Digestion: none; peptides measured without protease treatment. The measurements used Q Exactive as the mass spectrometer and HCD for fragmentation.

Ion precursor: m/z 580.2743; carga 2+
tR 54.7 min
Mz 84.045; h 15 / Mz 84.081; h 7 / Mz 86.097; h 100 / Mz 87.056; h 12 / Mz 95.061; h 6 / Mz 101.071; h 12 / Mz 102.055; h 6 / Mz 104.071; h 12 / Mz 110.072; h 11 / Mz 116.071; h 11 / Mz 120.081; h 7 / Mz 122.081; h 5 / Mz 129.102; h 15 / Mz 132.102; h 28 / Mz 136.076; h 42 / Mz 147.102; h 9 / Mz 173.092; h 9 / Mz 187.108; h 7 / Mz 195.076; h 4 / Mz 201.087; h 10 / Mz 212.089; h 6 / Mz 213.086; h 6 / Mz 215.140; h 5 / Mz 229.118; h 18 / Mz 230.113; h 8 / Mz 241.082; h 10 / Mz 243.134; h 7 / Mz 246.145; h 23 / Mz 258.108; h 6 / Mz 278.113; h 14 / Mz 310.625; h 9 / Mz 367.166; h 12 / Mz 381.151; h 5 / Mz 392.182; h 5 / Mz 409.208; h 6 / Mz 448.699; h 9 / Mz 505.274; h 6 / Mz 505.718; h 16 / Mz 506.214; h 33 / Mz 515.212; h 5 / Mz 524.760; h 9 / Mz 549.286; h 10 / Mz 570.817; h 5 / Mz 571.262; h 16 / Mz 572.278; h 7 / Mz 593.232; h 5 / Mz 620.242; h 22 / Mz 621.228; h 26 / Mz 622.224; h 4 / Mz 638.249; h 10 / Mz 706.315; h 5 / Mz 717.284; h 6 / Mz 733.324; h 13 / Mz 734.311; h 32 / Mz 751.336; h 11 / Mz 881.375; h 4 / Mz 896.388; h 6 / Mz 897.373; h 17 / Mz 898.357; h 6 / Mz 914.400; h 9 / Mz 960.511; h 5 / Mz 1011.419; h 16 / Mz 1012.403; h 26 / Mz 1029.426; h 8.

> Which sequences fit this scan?
QENEHIYNL (almost certain)

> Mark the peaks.
132.102 is y1 +L, 246.145 is y2 +N, 409.208 is y3 +Y, 258.108 is b2 +QE, 638.249 is b5 +NEH, 751.336 is b6 +I, 914.400 is b7 +Y, 229.118 is y2-NH3, 392.182 is y3-NH3, 241.082 is b2-NH3, 620.242 is b5-H2O, 621.228 is b5-NH3, 310.625 is b5-H2O(2+), 733.324 is b6-H2O, 734.311 is b6-NH3, 367.166 is b6-H2O(2+), 896.388 is b7-H2O, 897.373 is b7-NH3, 448.699 is b7-H2O(2+), 1011.419 is b8-NH3, 505.718 is b8-H2O(2+), 506.214 is b8-NH3(2+), 101.071 is a1, 230.113 is a2, 571.262 is precursor-H2O(2+), 278.113 is internal-YN, 381.151 is internal-NEH, 84.045 is imm. E-H2O, 86.097 is imm. L/I, 87.056 is imm. N, 102.055 is imm. E, 110.072 is imm. H, 136.076 is imm. Y

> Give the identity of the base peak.
m/z 86.097: imm. L/I, the immonium ion of leucine or isoleucine.